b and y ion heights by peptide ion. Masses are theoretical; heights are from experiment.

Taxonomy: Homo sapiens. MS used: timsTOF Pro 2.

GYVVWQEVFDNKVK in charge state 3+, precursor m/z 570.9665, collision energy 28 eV
646.835, 100% "y10²⁺"
696.370, 64% "y11²⁺"
750.414, 58% "y6"
489.766, 45% "y8²⁺"
221.092, 43% "b2"
745.904, 40% "y12²⁺"
320.160, 40% "b3"
425.245, 35% "y7²⁺"
553.796, 30% "y9²⁺"
488.319, 30% "y4"
603.346, 28% "y5"
862.409, 28% "b7"
849.483, 27% "y7"
1106.584, 20% "y9"
1292.663, 17% "y10"
978.525, 14% "y8"

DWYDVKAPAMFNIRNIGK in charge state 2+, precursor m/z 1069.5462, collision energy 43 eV
679.272, 100% "b5"
807.367, 97% "b6"
302.114, 83% "b2"
878.404, 56% "b7"
1331.725, 56% "y12"
1260.688, 50% "y11"
814.489, 40% "y7"

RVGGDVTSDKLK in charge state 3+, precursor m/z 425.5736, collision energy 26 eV
485.247, 100% "b5"
691.398, 40% "y6"
584.315, 36% "b6"
590.351, 29% "y5"
564.804, 23% "b11²⁺"
772.395, 22% "b8"
388.292, 20% "y3"
685.363, 20% "b7"
370.220, 19% "b4"
343.185, 19% "b7²⁺"
313.198, 18% "b3"
503.319, 17% "y4"
887.422, 11% "b9"
790.467, 8% "y7"

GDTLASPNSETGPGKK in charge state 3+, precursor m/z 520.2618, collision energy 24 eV
551.280, 100% "y11²⁺"
507.764, 94% "y10²⁺"
587.351, 80% "y6"
643.341, 75% "y13²⁺"
586.799, 70% "y12²⁺"
803.426, 63% "y8"
917.469, 45% "y9"

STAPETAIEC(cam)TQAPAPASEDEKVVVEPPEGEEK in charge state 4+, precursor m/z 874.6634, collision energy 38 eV
984.476, 100% "y18²⁺"
900.431, 72% "b9"
785.368, 53% "y7"
1618.761, 53% "y30²⁺"
914.410, 52% "y8"
1060.462, 46% "b10"
1192.550, 46% "b23²⁺"
658.304, 45% "b7"
1104.039, 44% "y21²⁺"
1068.521, 43% "y20²⁺"
1289.568, 41% "b12"
1360.605, 40% "b13"
1168.069, 37% "y22²⁺"
1161.509, 34% "b11"
591.262, 30% "y5"
1211.615, 30% "y11"
1013.479, 29% "y9"
1339.710, 28% "y12"
1363.129, 26% "y25²⁺"
771.388, 25% "b8"
935.949, 22% "y17²⁺"
688.315, 12% "y6"
1112.547, 12% "y10"
1218.592, 12% "y23²⁺"
486.219, 10% "b5"
1505.714, 5% "y28²⁺"
1517.714, 5% "b29²⁺"
1696.785, 5% "b17"

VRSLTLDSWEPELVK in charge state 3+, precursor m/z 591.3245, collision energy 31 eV
585.361, 100% "y5"
670.425, 69% "b6"
785.452, 61% "b7"
450.745, 60% "y7²⁺"
246.181, 52% "y2"
714.403, 50% "y6"
987.515, 48% "y8"
1058.563, 37% "b9"
872.484, 27% "b8"
900.483, 24% "y7"
557.341, 21% "b5"
1102.542, 21% "y9"
436.745, 11% "b8²⁺"

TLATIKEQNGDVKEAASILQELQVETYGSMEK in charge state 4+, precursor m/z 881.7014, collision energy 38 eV
935.499, 100% "b18²⁺"
586.269, 96% "y10²⁺"
1120.592, 89% "b21²⁺"
500.308, 77% "b5"
1056.568, 70% "b10"
992.042, 69% "b19²⁺"
714.313, 65% "y6"
1284.614, 59% "y11"
1056.071, 54% "b20²⁺"
944.403, 54% "y8"
1043.471, 46% "y9"
771.361, 42% "y13²⁺"
1171.530, 41% "y10"
1413.657, 32% "y12"
1541.715, 15% "y13"
586.301, 13% "b11²⁺"
815.360, 13% "y7"

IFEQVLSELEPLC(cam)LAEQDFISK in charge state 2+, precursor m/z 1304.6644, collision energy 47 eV
1059.572, 100% "b9"
737.383, 88% "y6"
1420.714, 88% "y12"
234.145, 75% "y2"
946.488, 68% "b8"
937.463, 62% "y8"
617.329, 61% "b5"
1398.751, 60% "b12"
518.261, 58% "b4"
1050.547, 58% "y9"
1188.615, 47% "b10"
347.229, 42% "y3"
1285.667, 39% "b11"
730.413, 33% "b6"
1549.757, 33% "y13"
866.425, 25% "y7"
1662.841, 19% "y14"
1210.577, 7% "y10"

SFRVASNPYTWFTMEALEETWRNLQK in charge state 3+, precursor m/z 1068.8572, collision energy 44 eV
658.852, 100% "y10²⁺"
1222.091, 93% "y19²⁺"
381.698, 92% "b7²⁺"
561.314, 87% "b5"
909.419, 79% "b15²⁺"
562.280, 75% "b10²⁺"
944.938, 61% "b16²⁺"
1352.137, 57% "b22²⁺"
1465.700, 56% "b24²⁺"
1387.733, 51% "y11"
694.370, 51% "y11²⁺"
1529.729, 50% "b25²⁺"
1001.480, 49% "b17²⁺"
502.298, 43% "y4"
844.479, 42% "y6"
1074.569, 42% "y8"
1203.612, 41% "y9"
1358.147, 40% "y22²⁺"
945.526, 36% "y7"
824.412, 33% "y13²⁺"
1409.158, 23% "b23²⁺"
1316.696, 14% "y10"
602.309, 6% "y9²⁺"

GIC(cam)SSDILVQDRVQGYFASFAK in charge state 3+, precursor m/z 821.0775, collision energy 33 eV
808.415, 100% "y14²⁺"
452.250, 99% "y4"
833.419, 90% "y7"
1066.045, 83% "y19²⁺"
945.471, 81% "b9"
672.832, 79% "b12²⁺"
1158.060, 78% "b21²⁺"
1146.060, 76% "y20²⁺"
694.852, 75% "y12²⁺"
979.013, 73% "y17²⁺"
1022.529, 68% "y18²⁺"
722.367, 67% "b13²⁺"
758.881, 64% "y13²⁺"
864.957, 63% "y15²⁺"
620.234, 63% "b6"
733.319, 52% "b7"
1018.499, 49% "y9"
846.403, 48% "b8"
670.356, 48% "y6"
505.208, 47% "b5"
890.441, 44% "y8"
331.143, 43% "b3"
921.499, 39% "y16²⁺"
1122.541, 39% "b20²⁺"
523.287, 35% "y5"

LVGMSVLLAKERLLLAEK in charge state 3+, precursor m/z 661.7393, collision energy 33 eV
886.029, 100% "y16²⁺"
698.948, 67% "y12²⁺"
791.998, 42% "y14²⁺"
748.482, 27% "y13²⁺"
854.531, 22% "b16²⁺"
585.864, 20% "y10²⁺"
642.406, 19% "y11²⁺"
935.563, 19% "y17²⁺"
857.518, 19% "y15²⁺"
819.013, 18% "b15²⁺"
401.222, 17% "b4"
573.361, 16% "y5"
813.490, 15% "b8"
971.588, 13% "y8"
347.193, 13% "y3"
587.322, 13% "b6"
270.181, 11% "b3"
1170.720, 11% "y10"
919.053, 10% "b17²⁺"
700.406, 9% "b7"
1099.683, 9% "y9"
686.445, 8% "y6"
1283.805, 7% "y11"
488.254, 7% "b5"
460.277, 5% "y4"
1396.889, 3% "y12"
842.546, 3% "y7"
884.527, 1% "b9"